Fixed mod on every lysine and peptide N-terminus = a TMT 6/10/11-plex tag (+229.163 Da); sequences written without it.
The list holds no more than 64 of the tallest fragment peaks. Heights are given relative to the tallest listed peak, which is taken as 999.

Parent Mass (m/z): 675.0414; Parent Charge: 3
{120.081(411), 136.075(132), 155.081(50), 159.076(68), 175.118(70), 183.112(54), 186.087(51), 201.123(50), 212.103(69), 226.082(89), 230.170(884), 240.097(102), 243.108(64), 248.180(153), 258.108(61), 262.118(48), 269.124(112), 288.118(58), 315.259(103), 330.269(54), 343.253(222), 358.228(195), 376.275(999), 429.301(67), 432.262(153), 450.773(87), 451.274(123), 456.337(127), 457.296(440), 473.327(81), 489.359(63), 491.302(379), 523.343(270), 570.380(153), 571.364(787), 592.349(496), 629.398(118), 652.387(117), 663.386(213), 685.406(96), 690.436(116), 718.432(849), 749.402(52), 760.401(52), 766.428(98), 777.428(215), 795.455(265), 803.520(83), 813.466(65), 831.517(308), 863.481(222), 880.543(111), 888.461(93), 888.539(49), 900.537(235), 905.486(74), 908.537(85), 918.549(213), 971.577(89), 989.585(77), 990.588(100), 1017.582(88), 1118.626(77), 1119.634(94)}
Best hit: ILDFISAEQNATDK (high)
Modified residues: only the fixed ones | Formula: C84[13C]8H149N19[15N]2O29 | Precursor mass error: -0.8 ppm | Matched intensity: 67% | Bond coverage: 13 of 13 | Protein match: Muscle-specific protein 300 kDa, isoform G (Msp300, M9MRJ4) | Location: 2071-2084 | Organism: Drosophila melanogaster | Measured neutral mass: 2022.102 Da | Residues whose order the peaks leave open: none
Annotation: 120.081 F immonium, 159.076 SA internal, 183.112 IS-H2O internal, 186.087 NA internal, 201.123 IS internal, 230.170 cleaved tag, 240.097 EQ-H2O internal, 243.108 QN internal, 258.108 EQ internal, 288.118 SAE internal, 315.259 a1, 343.253 b1, 376.275 y1, 456.337 b2, 491.302 y2, 571.364 b3, 592.349 y3, 663.386 y4, 690.436 a4, 718.432 b4, 760.401 y5-NH3, 777.428 y5, 803.520 a5, 831.517 b5, 888.461 y6-NH3, 900.537 b6-H2O, 905.486 y6, 918.549 b6, 971.577 b7-H2O, 989.585 b7, 1118.626 b8, 1119.634 b8 isotope

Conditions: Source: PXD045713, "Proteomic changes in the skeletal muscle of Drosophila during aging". Source organism: Drosophila melanogaster. Sample details: run type: fraction series; strain: w1118; material: thorax (skeletal muscle), male; mixed conditions: age 1 week and 8 weeks; fraction: 1. Digestion: trypsin. Spectra were recorded on Orbitrap Fusion using HCD fragmentation.